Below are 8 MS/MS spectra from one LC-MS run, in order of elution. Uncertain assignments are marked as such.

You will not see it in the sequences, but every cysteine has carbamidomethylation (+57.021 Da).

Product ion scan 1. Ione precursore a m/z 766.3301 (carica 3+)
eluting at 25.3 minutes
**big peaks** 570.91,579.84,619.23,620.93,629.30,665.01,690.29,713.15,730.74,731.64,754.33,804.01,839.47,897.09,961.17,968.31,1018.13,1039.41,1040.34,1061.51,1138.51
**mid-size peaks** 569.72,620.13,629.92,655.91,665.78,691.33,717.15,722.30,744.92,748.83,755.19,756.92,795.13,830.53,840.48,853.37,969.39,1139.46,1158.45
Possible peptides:
  EREGDNDENVVADYADQNSR selected as M+1, 0.99
PTMs: none; Monoisotopic mass: 2294.9636 Da; Intensity explained: 68%
Peak assignments: 569.72 [y10++]; 579.84 [b10++]; 619.23 [y5+]; 620.13 [y5+ iso1]; 629.30 [b11++]; 665.01 [b12++]; 690.29 [y6+]; 691.33 [y6+ iso1]; 722.30 [b13++]; 795.13 [b14-H2O++ or b14-NH3++]; 804.01 [b14++]; 830.53 [b15-H2O++]; 839.47 [b15++]; 853.37 [y7+]; 897.09 [b16++]; 961.17 [b17++]; 968.31 [y8+]; 969.39 [y8+ iso1]; 1018.13 [b18++]; 1039.41 [y9+]; 1040.34 [y9+ iso1]; 1061.51 [b19++]; 1138.51 [y10+]; 1139.46 [y10+ iso1]; 1158.45 [b10+]

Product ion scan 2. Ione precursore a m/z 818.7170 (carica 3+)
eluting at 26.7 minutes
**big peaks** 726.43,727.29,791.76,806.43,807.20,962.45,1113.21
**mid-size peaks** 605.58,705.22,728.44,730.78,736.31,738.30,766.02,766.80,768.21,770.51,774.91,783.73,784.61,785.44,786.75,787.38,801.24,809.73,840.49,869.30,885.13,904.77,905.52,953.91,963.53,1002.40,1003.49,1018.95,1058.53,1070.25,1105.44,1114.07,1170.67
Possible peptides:
  IDSTLDEIDPDNKQTYDQNTK selected as M+1, 0.99
PTMs: none; Monoisotopic mass: 2452.1242 Da; Intensity explained: 43%
Peak assignments: 726.43 [y12++]; 768.21 [y6+]; 783.73 [y13++]; 840.49 [y14++]; 869.30 [y7+]; 904.77 [y15++]; 962.45 [y16++]; 1002.40 [b9+]; 1003.49 [b9+ iso1]; 1018.95 [y17++]; 1113.21 [y19++]; 1170.67 [y20++]

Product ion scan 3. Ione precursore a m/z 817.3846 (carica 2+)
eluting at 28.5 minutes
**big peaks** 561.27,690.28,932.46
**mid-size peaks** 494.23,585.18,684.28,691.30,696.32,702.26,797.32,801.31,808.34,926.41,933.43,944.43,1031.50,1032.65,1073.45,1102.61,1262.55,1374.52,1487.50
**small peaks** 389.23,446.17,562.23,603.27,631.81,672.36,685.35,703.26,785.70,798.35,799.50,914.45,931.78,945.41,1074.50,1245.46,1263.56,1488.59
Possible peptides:
  EIECAVLEEN(+0.98)GEIK, 0.98
PTMs: deamidation on N10; Monoisotopic mass: 1632.7553 Da; Intensity explained: 95%
Peak assignments: 389.23 [y3+]; 446.17 [y4+]; 561.27 [y5+]; 562.23 [y5+ iso1]; 585.18 [b5-H2O+]; 603.27 [b5+]; 631.81 [y11++]; 672.36 [y6-H2O+]; 684.28 [b6-H2O+]; 685.35 [b6-H2O+ iso1]; 690.28 [y6+]; 691.30 [y6+ iso1]; 696.32 [y12++]; 702.26 [b6+]; 703.26 [b6+ iso1]; 797.32 [b7-H2O+]; 801.31 [y7-H2O+]; 808.34 [precursor-H2O++]; 914.45 [y8-H2O+]; 926.41 [b8-H2O+]; 932.46 [y8+]; 933.43 [y8+ iso1]; 944.43 [b8+]; 945.41 [b8+ iso1]; 1031.50 [y9+]; 1032.65 [y9+ iso1]; 1073.45 [b9+]; 1074.50 [b9+ iso1]; 1102.61 [y10+]; 1245.46 [b11+]; 1262.55 [y11+]; 1263.56 [y11+ iso1]; 1374.52 [b12+]; 1487.50 [b13+]; 1488.59 [b13+ iso1]

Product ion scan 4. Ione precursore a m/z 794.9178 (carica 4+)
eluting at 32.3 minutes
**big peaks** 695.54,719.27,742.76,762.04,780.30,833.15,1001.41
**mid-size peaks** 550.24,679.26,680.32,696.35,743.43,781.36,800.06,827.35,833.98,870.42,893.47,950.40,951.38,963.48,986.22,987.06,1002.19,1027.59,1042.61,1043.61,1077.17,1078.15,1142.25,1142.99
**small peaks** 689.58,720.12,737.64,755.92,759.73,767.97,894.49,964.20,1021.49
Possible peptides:
  SLVIHPATTTHQQLSGDALLAAGITEDM(+15.99)IR selected as M+1, 0.90
PTMs: oxidation on M28; Monoisotopic mass: 3174.6343 Da; Intensity explained: 68%
Peak assignments: 550.24 [y4+ or b5+]; 679.26 [y5+]; 680.32 [y5+ iso1]; 695.54 [b20+++ or y13++]; 719.27 [y20+++ or b21+++]; 742.76 [b22+++]; 762.04 [b23+++]; 780.30 [y6+]; 833.15 [b25+++]; 893.47 [y7+]; 950.40 [y8+]; 951.38 [y8+ iso1]; 986.22 [b19++]; 1001.41 [b29+++]; 1042.61 [b20++]; 1078.15 [y20++ or b21++]; 1142.25 [b23++]

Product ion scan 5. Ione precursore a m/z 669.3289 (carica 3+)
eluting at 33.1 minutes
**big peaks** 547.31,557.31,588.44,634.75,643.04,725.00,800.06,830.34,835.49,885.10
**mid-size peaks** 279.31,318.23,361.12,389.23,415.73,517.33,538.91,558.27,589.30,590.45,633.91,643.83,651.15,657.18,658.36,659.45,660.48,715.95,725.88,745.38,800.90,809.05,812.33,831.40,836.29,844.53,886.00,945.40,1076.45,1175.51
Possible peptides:
  AFVAGADIAEMVN(+0.98)GTPVEGR selected as M+1, 0.90
PTMs: deamidation on N13; Monoisotopic mass: 2003.9622 Da; Intensity explained: 62%
Peak assignments: 279.31 [y5++]; 318.23 [b3+]; 361.12 [y3+]; 389.23 [b4+]; 415.73 [y8++]; 517.33 [b6+]; 538.91 [b11++]; 557.31 [y5+]; 558.27 [y5+ iso1]; 588.44 [b12++]; 658.36 [y6+]; 715.95 [b15-H2O++]; 725.00 [b15++]; 745.38 [b8+]; 800.06 [y16-H2O++]; 809.05 [y16++]; 812.33 [y8-H2O+]; 830.34 [y8+]; 831.40 [y8+ iso1]; 844.53 [y17++]; 885.10 [y18-H2O++]; 945.40 [b10+]; 1076.45 [b11+]; 1175.51 [b12+]

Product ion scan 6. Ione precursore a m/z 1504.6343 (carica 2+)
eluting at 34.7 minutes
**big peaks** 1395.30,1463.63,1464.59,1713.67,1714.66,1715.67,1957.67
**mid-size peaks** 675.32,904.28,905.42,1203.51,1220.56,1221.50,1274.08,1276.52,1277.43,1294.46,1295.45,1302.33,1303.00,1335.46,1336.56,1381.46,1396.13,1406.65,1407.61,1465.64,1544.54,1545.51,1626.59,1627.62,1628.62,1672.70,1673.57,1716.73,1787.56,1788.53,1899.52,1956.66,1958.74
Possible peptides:
  SMGEGPEYEAGWSYGADCGVNDLAAICK selected as M+1, 0.90
PTMs: only the fixed ones; Monoisotopic mass: 3006.2470 Da; Intensity explained: 73%
Peak assignments: 675.32 [y6+]; 904.28 [y8+]; 1203.51 [y11-NH3+]; 1220.56 [y11+]; 1221.50 [y11+ iso1]; 1276.52 [b12-H2O+]; 1277.43 [b12-NH3+]; 1294.46 [b12+]; 1295.45 [b12+ iso1]; 1302.33 [y24++]; 1335.46 [y12+]; 1336.56 [y12+ iso1]; 1381.46 [b13+]; 1395.30 [y26++]; 1406.65 [y13+]; 1407.61 [y13+ iso1]; 1463.63 [y14+]; 1464.59 [y14+ iso1]; 1544.54 [b14+]; 1545.51 [b14+ iso1]; 1626.59 [y15+]; 1627.62 [y15+ iso1]; 1672.70 [b16+]; 1673.57 [b16+ iso1]; 1713.67 [y16+]; 1714.66 [y16+ iso1]; 1787.56 [b17+]; 1899.52 [y17+]; 1956.66 [y18+]

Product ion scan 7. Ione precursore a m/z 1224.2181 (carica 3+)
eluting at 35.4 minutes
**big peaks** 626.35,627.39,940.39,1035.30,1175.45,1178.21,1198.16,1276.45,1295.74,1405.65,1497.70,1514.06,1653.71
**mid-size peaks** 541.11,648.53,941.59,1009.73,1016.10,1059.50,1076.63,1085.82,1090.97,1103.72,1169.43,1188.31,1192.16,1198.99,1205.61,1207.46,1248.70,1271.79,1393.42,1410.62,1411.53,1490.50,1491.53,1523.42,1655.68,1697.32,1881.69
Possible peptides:
  MESVEN(+0.98)AVSQVTDVYDLEYSDPEEGEQPPTALK, 0.70
  MESVENAVSQ(+0.98)VTDVYDLEYSDPEEGEQPPTALK, 0.05
The doubt is over which residue is modified.
Peak assignments, taking the likeliest candidate: 626.35 [y6+]; 627.39 [y6+ iso1]; 648.53 [y12++]; 940.39 [y9+]; 1009.73 [y18++]; 1076.63 [b10+]; 1090.97 [y19++]; 1175.45 [b11+]; 1188.31 [b21++]; 1198.16 [y21++]; 1248.70 [y22++]; 1276.45 [b12+]; 1295.74 [y12+]; 1405.65 [y25++]; 1410.62 [y13+]; 1411.53 [y13+ iso1]; 1490.50 [b14+ or y27++]; 1497.70 [y14+]; 1514.06 [b27-H2O++]; 1523.42 [b27++]; 1653.71 [b15+]; 1881.69 [b17+]

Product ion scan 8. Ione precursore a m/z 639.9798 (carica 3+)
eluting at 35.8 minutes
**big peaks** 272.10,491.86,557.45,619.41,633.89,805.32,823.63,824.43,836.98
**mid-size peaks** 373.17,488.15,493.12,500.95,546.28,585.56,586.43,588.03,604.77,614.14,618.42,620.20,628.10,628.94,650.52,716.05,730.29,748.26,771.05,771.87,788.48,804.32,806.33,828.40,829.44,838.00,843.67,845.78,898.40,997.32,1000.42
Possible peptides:
  VQMPCLVTALGEMN(+0.98)TPR, 0.95
PTMs: deamidation on N14; Monoisotopic mass: 1916.9158 Da; Intensity explained: 62%
Peak assignments: 272.10 [y2+]; 373.17 [y3+]; 488.15 [y4+]; 491.86 [b9-H2O++]; 500.95 [b9++]; 557.45 [b10++]; 619.41 [y5+]; 633.89 [precursor-H2O+++]; 650.52 [b12++]; 716.05 [b13++]; 730.29 [y6-H2O+]; 748.26 [y6+]; 805.32 [y7+]; 806.33 [y7+ iso1]; 823.63 [b15++]; 828.40 [b7+]; 829.44 [b7+ iso1]; 845.78 [y15++]; 1000.42 [b9+]

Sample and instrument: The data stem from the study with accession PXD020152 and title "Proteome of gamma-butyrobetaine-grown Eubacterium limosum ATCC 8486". Sample origin: Eubacterium limosum. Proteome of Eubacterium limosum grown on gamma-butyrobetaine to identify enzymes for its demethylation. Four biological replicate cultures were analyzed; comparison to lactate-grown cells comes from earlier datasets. Cleavage enzyme: trypsin. Spectrometer: Orbitrap Fusion. Fragment tolerance: 0.5 m/z.